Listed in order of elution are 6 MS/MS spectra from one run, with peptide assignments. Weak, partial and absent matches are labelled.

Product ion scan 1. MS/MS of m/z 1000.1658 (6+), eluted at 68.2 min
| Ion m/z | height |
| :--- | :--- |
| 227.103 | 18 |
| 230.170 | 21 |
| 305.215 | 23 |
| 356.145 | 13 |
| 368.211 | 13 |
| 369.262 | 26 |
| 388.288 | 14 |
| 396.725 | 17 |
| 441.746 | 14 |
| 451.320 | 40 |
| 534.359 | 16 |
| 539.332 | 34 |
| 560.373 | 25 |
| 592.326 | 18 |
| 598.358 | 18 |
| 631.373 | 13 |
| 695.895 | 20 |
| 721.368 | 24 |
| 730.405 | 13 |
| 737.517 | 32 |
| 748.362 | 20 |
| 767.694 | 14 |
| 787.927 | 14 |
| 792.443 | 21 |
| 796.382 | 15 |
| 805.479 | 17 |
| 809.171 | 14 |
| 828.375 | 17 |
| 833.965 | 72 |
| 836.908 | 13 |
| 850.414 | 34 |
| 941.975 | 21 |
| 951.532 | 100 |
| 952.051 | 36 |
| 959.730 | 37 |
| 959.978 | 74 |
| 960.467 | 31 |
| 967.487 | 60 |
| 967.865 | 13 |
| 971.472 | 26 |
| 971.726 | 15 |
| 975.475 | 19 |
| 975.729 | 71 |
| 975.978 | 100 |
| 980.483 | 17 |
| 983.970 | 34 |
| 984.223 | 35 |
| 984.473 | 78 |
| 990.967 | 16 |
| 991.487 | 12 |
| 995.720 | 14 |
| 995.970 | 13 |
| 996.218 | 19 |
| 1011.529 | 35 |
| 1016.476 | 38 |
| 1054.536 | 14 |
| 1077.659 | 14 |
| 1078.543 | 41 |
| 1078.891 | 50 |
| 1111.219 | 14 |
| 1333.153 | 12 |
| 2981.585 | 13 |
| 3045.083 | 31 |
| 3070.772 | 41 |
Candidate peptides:
* [TMTpro]-SEAEEIDVGK[TMTpro]PEEPEAS[Phospho]EEPPESVK[TMTpro]SDHK[TMTpro]EETEEEPEDK[TMTpro] via the M+1 peak (prob. 0.25)
* [TMTpro]-SEAEEIDVGK[TMTpro]PEEPEASEEPPES[Phospho]VK[TMTpro]SDHK[TMTpro]EETEEEPEDK[TMTpro] via the M+1 peak (prob. 0.20)
* [TMTpro]-SEAEEIDVGK[TMTpro]PEEPEASEEPPESVK[TMTpro]S[Phospho]DHK[TMTpro]EETEEEPEDK[TMTpro] via the M+1 peak (prob. 0.10)
* anything else (prob. 0.45)
Peaks accounted for for the first candidate:
ion	m/z
y1	451.320
y4	792.443
y4++	396.725
y12++	1054.536
b3	592.326
b4	721.368
b5	850.414
b10++	833.965
b13++	1011.529
intact tag	305.215

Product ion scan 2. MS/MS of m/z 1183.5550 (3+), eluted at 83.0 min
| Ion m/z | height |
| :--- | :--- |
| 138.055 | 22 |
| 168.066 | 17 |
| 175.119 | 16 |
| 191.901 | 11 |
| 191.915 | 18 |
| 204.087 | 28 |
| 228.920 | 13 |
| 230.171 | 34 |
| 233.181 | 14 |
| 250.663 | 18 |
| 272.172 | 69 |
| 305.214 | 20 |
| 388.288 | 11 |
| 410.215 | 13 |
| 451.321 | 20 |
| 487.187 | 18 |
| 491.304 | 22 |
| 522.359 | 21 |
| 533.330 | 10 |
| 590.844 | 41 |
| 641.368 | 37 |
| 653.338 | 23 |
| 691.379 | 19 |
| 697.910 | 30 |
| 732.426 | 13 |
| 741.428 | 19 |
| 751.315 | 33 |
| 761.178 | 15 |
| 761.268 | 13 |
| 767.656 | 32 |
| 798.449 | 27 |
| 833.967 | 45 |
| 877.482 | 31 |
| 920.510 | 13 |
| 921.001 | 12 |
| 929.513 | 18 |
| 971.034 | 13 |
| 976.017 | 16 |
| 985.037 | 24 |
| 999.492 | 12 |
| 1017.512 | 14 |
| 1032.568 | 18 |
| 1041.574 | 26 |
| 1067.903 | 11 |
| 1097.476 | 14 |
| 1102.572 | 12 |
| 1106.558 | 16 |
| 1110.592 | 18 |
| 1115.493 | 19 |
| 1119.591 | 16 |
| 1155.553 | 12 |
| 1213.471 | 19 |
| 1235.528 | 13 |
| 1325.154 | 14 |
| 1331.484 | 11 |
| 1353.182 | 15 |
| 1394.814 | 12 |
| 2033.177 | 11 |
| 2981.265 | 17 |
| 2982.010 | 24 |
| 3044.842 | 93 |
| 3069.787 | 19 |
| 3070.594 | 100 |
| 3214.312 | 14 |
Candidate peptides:
* [TMTpro]-K[TMTpro]QAEDTISNASSQLSS[Phospho]PPTS[Phospho]PQSS[Phospho]PR (prob. 0.80)
* [TMTpro]-K[TMTpro]QAEDTISNASSQLSS[Phospho]PPTS[Phospho]PQS[Phospho]SPR (prob. 0.10)
* [TMTpro]-K[TMTpro]QAEDTISNASSQLSS[Phospho]PPT[Phospho]SPQSS[Phospho]PR (prob. 0.05)
Peaks accounted for for the first candidate:
ion	m/z
y1	175.119
y2	272.172
y6	751.315
y10	1213.471
b4++	533.330
b5++	590.844
b6++	641.368
b7	1394.814
b7++	697.910
b8++	741.428
b9++	798.449
b10++	833.967
b11++	877.482
b12++	921.001
b13++	985.037
b14++	1041.574
y6-H3PO4	653.338
y10-H3PO4	1115.493
b8-H2O++	732.426
b13-H2O++	976.017
b14-H2O++	1032.568
b16-H3PO4++	1119.591
intact tag	305.214

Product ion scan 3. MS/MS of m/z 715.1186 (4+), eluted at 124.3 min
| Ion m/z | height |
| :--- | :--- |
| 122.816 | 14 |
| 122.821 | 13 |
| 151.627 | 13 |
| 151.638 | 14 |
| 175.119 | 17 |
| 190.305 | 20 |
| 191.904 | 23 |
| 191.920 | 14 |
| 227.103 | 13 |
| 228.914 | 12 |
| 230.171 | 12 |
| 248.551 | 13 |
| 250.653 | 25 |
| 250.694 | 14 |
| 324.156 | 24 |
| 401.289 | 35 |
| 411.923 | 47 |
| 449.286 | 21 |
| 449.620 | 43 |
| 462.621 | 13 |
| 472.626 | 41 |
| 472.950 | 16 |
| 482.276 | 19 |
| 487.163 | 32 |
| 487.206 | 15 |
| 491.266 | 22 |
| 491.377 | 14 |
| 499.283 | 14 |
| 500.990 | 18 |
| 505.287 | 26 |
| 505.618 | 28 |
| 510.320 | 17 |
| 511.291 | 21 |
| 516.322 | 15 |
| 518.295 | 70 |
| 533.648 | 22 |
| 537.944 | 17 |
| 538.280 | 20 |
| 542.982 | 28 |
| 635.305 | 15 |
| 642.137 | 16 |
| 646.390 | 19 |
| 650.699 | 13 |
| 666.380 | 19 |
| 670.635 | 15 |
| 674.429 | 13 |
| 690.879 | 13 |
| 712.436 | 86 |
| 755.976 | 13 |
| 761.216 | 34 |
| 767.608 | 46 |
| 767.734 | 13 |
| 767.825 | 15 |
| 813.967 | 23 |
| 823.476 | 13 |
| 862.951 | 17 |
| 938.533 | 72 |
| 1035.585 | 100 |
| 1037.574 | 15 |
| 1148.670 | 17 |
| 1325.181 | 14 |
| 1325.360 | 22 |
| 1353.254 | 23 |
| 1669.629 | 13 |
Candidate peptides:
* [TMTpro]-K[TMTpro]TS[Phospho]RS[Phospho]TLS[Phospho]LPPEPVDIIR (prob. 0.20)
* [TMTpro]-K[TMTpro]TS[Phospho]RST[Phospho]LS[Phospho]LPPEPVDIIR (prob. 0.15)
* [TMTpro]-K[TMTpro]TSRS[Phospho]T[Phospho]LS[Phospho]LPPEPVDIIR (prob. 0.15)
* [TMTpro]-K[TMTpro]T[Phospho]SRS[Phospho]TLS[Phospho]LPPEPVDIIR (prob. 0.10)
* anything else (prob. 0.40)
Peaks accounted for for the first candidate:
ion	m/z
y1	175.119
y3	401.289
y6	712.436
y8	938.533
y9	1035.585
y9++	518.295
y10	1148.670
y7-H2O	823.476
b9-H3PO4++	862.951
int PPE	324.156
int PPEPVD	635.305

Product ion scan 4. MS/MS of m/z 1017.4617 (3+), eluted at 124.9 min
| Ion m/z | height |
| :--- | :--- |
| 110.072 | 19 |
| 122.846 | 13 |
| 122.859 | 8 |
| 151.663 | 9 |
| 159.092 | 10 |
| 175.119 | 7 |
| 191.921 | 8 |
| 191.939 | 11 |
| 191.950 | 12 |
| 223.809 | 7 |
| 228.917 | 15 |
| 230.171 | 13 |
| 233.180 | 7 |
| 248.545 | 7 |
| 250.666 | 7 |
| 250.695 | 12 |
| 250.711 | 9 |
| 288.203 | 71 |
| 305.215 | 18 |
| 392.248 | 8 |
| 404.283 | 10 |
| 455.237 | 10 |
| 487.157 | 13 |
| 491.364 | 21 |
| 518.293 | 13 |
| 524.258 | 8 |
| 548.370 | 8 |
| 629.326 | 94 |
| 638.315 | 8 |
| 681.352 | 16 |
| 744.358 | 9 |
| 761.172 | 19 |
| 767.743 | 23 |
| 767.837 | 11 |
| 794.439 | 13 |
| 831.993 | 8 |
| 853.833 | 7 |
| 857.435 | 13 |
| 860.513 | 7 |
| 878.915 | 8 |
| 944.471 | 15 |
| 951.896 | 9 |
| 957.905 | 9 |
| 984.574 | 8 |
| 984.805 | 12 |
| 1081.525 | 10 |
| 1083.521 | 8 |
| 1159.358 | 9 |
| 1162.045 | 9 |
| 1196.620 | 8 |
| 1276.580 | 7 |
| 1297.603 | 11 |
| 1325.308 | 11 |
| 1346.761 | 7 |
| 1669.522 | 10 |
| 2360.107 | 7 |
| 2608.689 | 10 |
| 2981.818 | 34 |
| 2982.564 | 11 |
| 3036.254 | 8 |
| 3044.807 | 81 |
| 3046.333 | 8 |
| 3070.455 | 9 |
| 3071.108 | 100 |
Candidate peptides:
* [TMTpro]-SGS[Phospho]YLN[Deamidated]SSINSAWSEHSLDPEDIR via the M+1 peak (prob. 0.90)
Peaks accounted for:
ion	m/z
y1	175.119
y2	288.203
y5	629.326
y6	744.358
y7	857.435
y8	944.471
y9	1081.525
y11	1297.603
b1	392.248
b3-H3PO4	518.293
b4-H3PO4	681.352
b5-H3PO4	794.439
b8-H3PO4	1083.521
b9-H3PO4	1196.620
b9-H2O	1276.580
b19-H3PO4++	1162.045
imm. H	110.072
imm. W	159.092
intact tag	305.215

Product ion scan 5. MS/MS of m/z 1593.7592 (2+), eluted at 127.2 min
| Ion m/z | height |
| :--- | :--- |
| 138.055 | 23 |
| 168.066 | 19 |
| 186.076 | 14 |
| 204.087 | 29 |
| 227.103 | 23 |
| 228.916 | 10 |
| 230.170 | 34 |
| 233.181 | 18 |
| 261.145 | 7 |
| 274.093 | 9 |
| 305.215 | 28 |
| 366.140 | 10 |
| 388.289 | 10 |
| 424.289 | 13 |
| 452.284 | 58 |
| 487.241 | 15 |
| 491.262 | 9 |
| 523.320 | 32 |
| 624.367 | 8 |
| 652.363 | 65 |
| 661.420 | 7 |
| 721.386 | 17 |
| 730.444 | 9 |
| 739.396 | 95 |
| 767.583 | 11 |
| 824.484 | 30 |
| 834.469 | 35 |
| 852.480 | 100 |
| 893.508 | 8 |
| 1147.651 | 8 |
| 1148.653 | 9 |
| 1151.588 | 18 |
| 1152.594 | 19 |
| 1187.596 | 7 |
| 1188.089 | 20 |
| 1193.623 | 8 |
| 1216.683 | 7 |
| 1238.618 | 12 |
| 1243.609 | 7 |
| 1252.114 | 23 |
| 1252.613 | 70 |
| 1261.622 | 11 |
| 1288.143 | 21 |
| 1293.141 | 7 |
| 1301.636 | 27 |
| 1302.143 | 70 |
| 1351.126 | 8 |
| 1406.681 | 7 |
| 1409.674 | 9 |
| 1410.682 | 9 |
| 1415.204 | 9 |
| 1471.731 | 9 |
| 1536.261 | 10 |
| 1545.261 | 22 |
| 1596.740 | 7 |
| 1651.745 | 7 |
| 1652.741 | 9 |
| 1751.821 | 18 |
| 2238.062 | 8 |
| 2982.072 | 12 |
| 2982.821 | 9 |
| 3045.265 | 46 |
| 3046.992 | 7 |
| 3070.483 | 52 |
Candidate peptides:
* [TMTpro]-FAESLPSDEEGENYS[Phospho]K[TMTpro]EVPEIE (prob. 0.95)
Peaks accounted for:
ion	m/z
y2	261.145
y4	487.241
y7	1147.651
b1	452.284
b2	523.320
b3	652.363
b4	739.396
b5	852.480
b8	1151.588
b10	1409.674
y8-H3PO4	1216.683
b4-H2O	721.386
b5-H2O	834.469
b16-H3PO4++	1187.596
b17-H3PO4++	1252.114
b18-H3PO4++	1301.636
a1	424.289
a3	624.367
a5	824.484
int PE	227.103
int K[TMTpro]EV	661.420
intact tag	305.215
y7 M+1	1148.653
b8 M+1	1152.594
b18-H3PO4++ M+1	1302.143
b10 M+1	1410.682

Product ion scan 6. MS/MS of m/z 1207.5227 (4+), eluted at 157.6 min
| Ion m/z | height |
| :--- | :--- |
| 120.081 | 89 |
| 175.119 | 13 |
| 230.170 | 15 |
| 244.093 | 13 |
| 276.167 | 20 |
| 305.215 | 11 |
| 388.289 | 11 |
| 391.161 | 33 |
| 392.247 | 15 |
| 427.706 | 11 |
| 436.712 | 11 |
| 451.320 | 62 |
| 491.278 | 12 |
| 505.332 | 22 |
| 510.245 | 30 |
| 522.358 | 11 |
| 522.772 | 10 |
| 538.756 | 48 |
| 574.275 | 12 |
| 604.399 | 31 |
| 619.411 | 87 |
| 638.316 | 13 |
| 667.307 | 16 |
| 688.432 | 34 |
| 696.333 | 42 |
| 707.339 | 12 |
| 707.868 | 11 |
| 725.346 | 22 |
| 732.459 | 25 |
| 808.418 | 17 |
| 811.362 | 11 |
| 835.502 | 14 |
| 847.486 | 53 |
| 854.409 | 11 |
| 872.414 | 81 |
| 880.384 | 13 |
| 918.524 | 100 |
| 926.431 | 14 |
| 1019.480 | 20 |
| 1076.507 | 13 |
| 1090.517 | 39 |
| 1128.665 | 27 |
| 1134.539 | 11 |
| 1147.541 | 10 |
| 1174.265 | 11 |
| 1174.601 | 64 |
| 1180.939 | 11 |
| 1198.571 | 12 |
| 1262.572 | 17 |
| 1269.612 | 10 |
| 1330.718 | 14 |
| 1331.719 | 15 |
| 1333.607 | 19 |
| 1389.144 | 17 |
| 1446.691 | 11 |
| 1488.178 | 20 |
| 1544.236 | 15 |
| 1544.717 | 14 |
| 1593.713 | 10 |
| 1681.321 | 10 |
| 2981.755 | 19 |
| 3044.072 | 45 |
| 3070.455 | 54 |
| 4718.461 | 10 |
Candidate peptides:
* [TMTpro]-M[Oxidation]ADSFFGADAILES[Phospho]PDDFSQHDQDK[TMTpro]S[Phospho]PLS[Phospho]DSGFETR (prob. 0.70)
* [TMTpro]-M[Oxidation]ADSFFGADAILESPDDFS[Phospho]QHDQDK[TMTpro]S[Phospho]PLS[Phospho]DSGFETR (prob. 0.15)
* anything else (prob. 0.15)
Peaks accounted for for the first candidate:
ion	m/z
y1	175.119
y2	276.167
y6	696.333
y7	811.362
b3	638.316
b4	725.346
b5	872.414
b6	1019.480
b7	1076.507
b8	1147.541
b9	1262.572
b10	1333.607
b11	1446.691
y8-H3PO4	880.384
y10-H3PO4	1090.517
b4-H2O	707.339
b5-CH4SO	808.418
b5-H2O	854.409
b9-CH4SO	1198.571
b10-CH4SO	1269.612
int GAD	244.093
int FGAD	391.161
imm. F	120.081
intact tag	305.215

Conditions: The biological material was derived from Mus musculus. Conditions of this sample: material: whole brain; time: postnatal day 21; extract: phosphopeptide immunoaffinity enrichment. The proteins had been digested by trypsin. MS/MS on Orbitrap Fusion, fragmentation by HCD.